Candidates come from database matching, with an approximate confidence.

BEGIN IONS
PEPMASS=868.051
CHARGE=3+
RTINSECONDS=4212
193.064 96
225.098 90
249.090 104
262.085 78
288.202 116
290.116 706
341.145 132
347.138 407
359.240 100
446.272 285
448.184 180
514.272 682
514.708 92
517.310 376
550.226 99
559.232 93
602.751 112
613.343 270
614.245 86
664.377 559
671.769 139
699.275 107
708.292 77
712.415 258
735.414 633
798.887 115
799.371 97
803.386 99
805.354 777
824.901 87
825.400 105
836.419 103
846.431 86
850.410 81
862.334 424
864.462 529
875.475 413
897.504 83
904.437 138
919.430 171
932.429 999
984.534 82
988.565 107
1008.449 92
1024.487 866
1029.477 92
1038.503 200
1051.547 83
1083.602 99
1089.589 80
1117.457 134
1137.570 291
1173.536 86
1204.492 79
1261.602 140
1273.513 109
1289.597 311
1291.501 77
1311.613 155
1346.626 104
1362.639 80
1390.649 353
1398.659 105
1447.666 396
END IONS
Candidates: {"TM[Oxidation]PHSEYPSASSC[Propionamide]LC[Carbamidomethyl]EAFASALR": "85%"}
Modified residues: oxidation on M2, propionamide on C13 and carbamidomethylation on C15
Monoisotopic mass: 2601.1298 Da
Backbone bonds with an ion: 15 of 22
Source protein: N/a (Esi_0071_0117, D7G662)
Position in protein: 348-370
Species: Ectocarpus siliculosus
Neutral mass: 2601.131 Da
Stretches of unproven order: T1-M2, P3-E6, P8-A10, L22-R23
Marked peaks: 249.090 b2 | 288.202 y2 | 359.240 y3 | 446.272 y4 | 514.708 b9-18^2 | 517.310 y5 | 550.226 b10-18^2 | 559.232 b10^2 | 602.751 b11^2 | 664.377 y6 | 699.275 b6 | 735.414 y7 | 862.334 b7 | 864.462 y8 | 1008.449 y18-17^2 | 1024.487 y9 | 1117.457 b10 | 1137.570 y10 | 1204.492 b11 | 1273.513 b12-18 | 1311.613 y11 | 1398.659 y12

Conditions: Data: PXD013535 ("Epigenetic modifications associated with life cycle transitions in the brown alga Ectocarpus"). Source organism: Ectocarpus siliculosus. Conditions of this sample: strain: Ec32; material: histones from isolated nuclei; extract: acid-extracted histones, SDS-PAGE gel band, protease digest. Peptides were generated by digestion with trypsin. Precursors were fragmented using HCD; instrument: Q Exactive HF-X.